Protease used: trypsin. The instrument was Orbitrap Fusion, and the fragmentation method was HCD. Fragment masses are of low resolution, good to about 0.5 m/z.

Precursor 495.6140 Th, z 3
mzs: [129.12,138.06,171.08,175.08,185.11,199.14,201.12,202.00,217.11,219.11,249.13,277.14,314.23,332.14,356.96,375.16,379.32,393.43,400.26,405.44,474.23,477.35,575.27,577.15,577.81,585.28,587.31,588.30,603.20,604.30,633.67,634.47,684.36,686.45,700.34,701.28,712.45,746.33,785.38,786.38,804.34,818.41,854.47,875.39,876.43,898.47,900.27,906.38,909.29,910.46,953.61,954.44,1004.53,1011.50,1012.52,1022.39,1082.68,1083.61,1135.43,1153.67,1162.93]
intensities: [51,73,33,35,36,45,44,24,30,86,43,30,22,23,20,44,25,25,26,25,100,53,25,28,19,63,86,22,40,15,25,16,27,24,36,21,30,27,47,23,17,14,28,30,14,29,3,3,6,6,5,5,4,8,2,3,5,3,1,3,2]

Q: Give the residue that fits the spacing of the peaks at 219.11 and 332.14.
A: The gap comes to 113.03. The residue that fits is leucine or isoleucine (L/I), residue mass 113.08.

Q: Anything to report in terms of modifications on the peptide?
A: Yes. To report: oxidation on M2.

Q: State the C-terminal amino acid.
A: Arginine (R)

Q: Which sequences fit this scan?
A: AM(+15.99)LAEVGLVGKAPGR [almost certain, 99%]

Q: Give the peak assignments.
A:
- y1 +R, 175.08
- y4 +APG, 400.26
- y6 +GK, 585.28
- y7 +V, 684.36
- y9 +GL, 854.47
- y10 +V, 953.61
- y10^2, 477.35
- y11 +E, 1082.68
- y12 +A, 1153.67
- y12^2, 577.15
- y13^2 +L, 633.67
- b2 +AM(+15.99), 219.11
- b3 +L, 332.14
- a4, 375.16
- y11 isotope, 1083.61